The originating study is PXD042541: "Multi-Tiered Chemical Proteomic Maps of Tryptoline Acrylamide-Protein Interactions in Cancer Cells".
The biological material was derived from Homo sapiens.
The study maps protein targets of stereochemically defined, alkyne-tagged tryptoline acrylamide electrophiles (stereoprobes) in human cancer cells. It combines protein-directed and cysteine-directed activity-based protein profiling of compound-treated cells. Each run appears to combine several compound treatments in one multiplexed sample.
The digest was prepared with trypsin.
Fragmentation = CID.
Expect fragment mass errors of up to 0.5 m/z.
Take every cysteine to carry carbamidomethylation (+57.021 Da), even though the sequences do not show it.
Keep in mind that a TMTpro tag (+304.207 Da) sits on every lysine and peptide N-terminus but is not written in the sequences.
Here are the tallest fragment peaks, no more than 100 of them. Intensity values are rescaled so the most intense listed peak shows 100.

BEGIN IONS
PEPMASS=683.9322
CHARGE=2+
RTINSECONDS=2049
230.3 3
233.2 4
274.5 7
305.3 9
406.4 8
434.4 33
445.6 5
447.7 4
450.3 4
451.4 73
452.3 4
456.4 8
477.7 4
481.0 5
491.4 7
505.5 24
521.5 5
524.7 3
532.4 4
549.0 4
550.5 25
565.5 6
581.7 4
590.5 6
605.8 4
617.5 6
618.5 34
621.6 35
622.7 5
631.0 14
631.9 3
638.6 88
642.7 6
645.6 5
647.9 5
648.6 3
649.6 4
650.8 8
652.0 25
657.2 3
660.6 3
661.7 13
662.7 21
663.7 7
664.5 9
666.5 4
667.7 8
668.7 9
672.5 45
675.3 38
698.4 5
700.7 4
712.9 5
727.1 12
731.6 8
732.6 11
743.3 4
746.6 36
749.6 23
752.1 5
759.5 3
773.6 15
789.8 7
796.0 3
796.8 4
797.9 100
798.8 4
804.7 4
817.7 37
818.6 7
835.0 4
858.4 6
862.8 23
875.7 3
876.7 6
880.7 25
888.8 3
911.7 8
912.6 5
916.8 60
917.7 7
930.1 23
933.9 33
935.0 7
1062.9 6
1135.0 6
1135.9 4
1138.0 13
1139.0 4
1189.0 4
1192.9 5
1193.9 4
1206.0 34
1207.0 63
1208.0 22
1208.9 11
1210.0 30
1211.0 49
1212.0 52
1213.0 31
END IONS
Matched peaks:
451.4,y1 +K
550.5,y2 +V
621.6,y3 +A
749.6,y4 +Q
862.8,y5 +L
933.9,y6 +A
434.4,b1 +E
505.5,b2 +A
618.5,b3 +L
746.6,b4 +Q
817.7,b5 +A
916.8,b6 +V
731.6,y4-H2O
732.6,y4-NH3
406.4,a1
590.5,a3
675.3,prec-H2O(2+)
452.3,y1+i
622.7,y3+i
818.6,b5+i
917.7,b6+i
935.0,y6+i
Best candidate: EALQAVK [80%]; alternatively EAIQAVK [15%]
Neutral mass: 1365.850 Da